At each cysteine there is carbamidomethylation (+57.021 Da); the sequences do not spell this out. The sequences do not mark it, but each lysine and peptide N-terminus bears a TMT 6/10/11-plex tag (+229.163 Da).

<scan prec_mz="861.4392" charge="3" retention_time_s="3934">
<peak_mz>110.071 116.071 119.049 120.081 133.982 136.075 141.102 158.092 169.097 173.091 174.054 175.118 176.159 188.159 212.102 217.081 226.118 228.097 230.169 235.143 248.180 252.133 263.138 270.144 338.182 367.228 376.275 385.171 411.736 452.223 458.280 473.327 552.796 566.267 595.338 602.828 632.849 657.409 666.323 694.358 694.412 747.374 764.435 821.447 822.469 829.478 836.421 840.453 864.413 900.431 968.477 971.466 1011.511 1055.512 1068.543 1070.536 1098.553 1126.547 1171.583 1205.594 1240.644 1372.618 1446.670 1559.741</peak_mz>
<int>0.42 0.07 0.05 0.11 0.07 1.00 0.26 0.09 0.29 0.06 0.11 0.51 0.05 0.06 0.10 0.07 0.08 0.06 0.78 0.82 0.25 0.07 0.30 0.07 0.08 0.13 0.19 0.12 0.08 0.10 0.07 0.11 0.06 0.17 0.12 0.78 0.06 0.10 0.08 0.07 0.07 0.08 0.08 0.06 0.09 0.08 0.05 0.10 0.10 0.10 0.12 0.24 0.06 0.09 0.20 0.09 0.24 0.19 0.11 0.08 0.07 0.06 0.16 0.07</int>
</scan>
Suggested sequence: HVEVQVFGDHHGNAVYLFER, very strong, 99%
Modifications: only the fixed ones
Formula: C115[13C]4H173N32[15N]O32
Calculated mass: 2581.3029 Da
Bond coverage: 9 of 19
Taxon: Mus musculus
Measured neutral mass: 2581.296 Da
Ion assignments: y1 175.118; y3 2+ 226.118; y9 1068.543; y10 1205.594; b1 367.228; b3 595.338; b4 694.412; b5 822.469; b5 2+ 411.736; b9 1240.644; y1-NH3 158.092; H immonium 110.071; F immonium 120.081; Y immonium 136.075; whole tag 230.169

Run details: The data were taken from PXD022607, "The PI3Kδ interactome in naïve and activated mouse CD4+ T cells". Biological source: Mus musculus. enzyme=trypsin. Mass spectrometer Q Exactive Plus, fragmentation HCD.